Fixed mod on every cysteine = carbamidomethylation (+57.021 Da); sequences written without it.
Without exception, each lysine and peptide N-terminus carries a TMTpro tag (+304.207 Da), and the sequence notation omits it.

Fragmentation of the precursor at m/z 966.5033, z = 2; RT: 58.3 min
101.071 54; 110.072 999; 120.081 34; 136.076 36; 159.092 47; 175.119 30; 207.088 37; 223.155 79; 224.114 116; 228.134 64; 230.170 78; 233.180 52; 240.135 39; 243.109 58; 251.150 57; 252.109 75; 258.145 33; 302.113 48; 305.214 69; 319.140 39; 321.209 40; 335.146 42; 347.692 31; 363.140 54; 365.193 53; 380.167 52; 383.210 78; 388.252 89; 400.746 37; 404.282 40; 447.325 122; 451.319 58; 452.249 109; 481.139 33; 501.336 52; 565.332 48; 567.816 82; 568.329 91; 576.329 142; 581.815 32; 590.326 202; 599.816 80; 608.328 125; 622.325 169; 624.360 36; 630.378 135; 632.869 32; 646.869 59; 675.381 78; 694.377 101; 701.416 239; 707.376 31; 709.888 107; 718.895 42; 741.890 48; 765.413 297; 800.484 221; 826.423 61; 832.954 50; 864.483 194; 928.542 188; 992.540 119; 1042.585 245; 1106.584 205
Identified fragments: immonium Q (101.071) | immonium H (110.072) | immonium W (159.092) | internal-IGS-H2O (240.135) | internal-IGS (258.145) | y2-NH3 (302.113) | tag ion (305.214) | y2 (319.140) | internal-NHI (365.193) | internal-QNH (380.167) | b1 (452.249) | b2-CH4SO (501.336) | b2 (565.332) | b8++ (622.325) | b3-CH4SO (630.378) | b3 (694.377) | b4-CH4SO (701.416) | b10++ (707.376) | b11-H2O++ (741.890) | b4 (765.413) | b5-CH4SO (800.484) | y7 (826.423) | b5 (864.483) | b6-CH4SO (928.542) | b6 (992.540) | b7-CH4SO (1042.585) | b7 (1106.584)
Putative IDs:
* M(ox)IEAVQNHIGSLNW [99%]
Elemental formula: C79[13C]7H135N21[15N]2O25S; Calculated monoisotopic mass: 1930.9896 Da; Precursor error: +1.3 ppm; Bonds covered: 10 of 13; Protein's organism: Homo sapiens; Neutral mass: 1930.992 Da; Termini: one end was not made by the enzyme; Stretches of unproven order: I9-G10, S11-L12, N13-W14

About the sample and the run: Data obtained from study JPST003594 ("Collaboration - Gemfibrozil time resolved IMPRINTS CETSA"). This one is from Homo sapiens. The sample: strain: PC3; fraction: 17. Digestion protease: trypsin. MS2 spectra: HCD, acquired on Q Exactive.